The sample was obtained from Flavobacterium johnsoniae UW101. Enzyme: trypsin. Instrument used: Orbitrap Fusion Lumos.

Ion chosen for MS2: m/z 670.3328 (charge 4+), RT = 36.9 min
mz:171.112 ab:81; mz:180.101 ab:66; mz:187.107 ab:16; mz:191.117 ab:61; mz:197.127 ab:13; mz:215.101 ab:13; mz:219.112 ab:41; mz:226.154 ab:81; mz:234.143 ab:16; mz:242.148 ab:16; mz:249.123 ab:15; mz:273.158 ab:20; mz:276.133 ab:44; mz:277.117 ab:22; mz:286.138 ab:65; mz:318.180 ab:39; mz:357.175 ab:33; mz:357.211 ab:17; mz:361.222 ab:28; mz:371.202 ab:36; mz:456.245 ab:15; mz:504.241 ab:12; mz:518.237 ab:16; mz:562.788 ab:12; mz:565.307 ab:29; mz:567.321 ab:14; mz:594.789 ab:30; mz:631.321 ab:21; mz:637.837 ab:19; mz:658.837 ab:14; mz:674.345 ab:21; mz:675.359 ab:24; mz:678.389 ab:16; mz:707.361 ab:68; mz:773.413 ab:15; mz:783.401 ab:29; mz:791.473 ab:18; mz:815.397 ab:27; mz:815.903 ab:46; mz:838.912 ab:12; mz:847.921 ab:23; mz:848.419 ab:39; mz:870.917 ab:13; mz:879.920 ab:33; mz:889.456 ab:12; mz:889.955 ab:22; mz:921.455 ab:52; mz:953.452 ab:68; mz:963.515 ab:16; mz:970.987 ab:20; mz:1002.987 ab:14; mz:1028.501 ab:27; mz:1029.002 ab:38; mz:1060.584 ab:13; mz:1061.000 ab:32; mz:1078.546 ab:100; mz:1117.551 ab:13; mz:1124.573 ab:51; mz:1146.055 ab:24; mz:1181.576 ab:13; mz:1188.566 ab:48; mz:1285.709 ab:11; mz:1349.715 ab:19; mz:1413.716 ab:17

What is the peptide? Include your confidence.
VAFAGLDVFESEPKPEM(+15.99)AILM(+15.99)HSK
Probability: 99%

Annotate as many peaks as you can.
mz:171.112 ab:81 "b(2)"; mz:180.101 ab:66 "?"; mz:187.107 ab:16 "?"; mz:191.117 ab:61 "?"; mz:197.127 ab:13 "?"; mz:215.101 ab:13 "?"; mz:219.112 ab:41 "?"; mz:226.154 ab:81 "?"; mz:234.143 ab:16 "y(2)"; mz:242.148 ab:16 "internal-AGL"; mz:249.123 ab:15 "?"; mz:273.158 ab:20 "?"; mz:276.133 ab:44 "internal-FAG"; mz:277.117 ab:22 "?"; mz:286.138 ab:65 "internal-GLD"; mz:318.180 ab:39 "b(3)"; mz:357.175 ab:33 "internal-AGLD"; mz:357.211 ab:17 "?"; mz:361.222 ab:28 "?"; mz:371.202 ab:36 "y(3)"; mz:456.245 ab:15 "?"; mz:504.241 ab:12 "?"; mz:518.237 ab:16 "y(4)"; mz:562.788 ab:12 "y(10)-CH4SO++"; mz:565.307 ab:29 "?"; mz:567.321 ab:14 "y(5)-CH4SO"; mz:594.789 ab:30 "y(10)++"; mz:631.321 ab:21 "y(5)"; mz:637.837 ab:19 "?"; mz:658.837 ab:14 "y(11)++"; mz:674.345 ab:21 "b(7)"; mz:675.359 ab:24 "y(12)-CH4SO++"; mz:678.389 ab:16 "?"; mz:707.361 ab:68 "y(12)++"; mz:773.413 ab:15 "b(8)"; mz:783.401 ab:29 "y(14)-CH4SO++"; mz:791.473 ab:18 "?"; mz:815.397 ab:27 "y(14)++"; mz:815.903 ab:46 "y(14)++ M+1"; mz:838.912 ab:12 "?"; mz:847.921 ab:23 "y(15)-CH4SO++"; mz:848.419 ab:39 "y(15)-CH4SO++ M+1"; mz:870.917 ab:13 "y(15)-H2O++"; mz:879.920 ab:33 "y(15)++"; mz:889.456 ab:12 "?"; mz:889.955 ab:22 "?"; mz:921.455 ab:52 "y(16)-CH4SO++"; mz:953.452 ab:68 "y(16)++"; mz:963.515 ab:16 "?"; mz:970.987 ab:20 "y(17)-CH4SO++"; mz:1002.987 ab:14 "y(17)++"; mz:1028.501 ab:27 "?"; mz:1029.002 ab:38 "?"; mz:1060.584 ab:13 "?"; mz:1061.000 ab:32 "?"; mz:1078.546 ab:100 "?"; mz:1117.551 ab:13 "?"; mz:1124.573 ab:51 "y(10)-CH4SO"; mz:1146.055 ab:24 "b(21)-NH3++"; mz:1181.576 ab:13 "?"; mz:1188.566 ab:48 "y(10)"; mz:1285.709 ab:11 "?"; mz:1349.715 ab:19 "y(12)-CH4SO"; mz:1413.716 ab:17 "y(12)"

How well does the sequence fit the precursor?
Expected m/z 670.3356; deviation -4.1 ppm.

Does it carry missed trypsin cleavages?
Missed cleavages: none.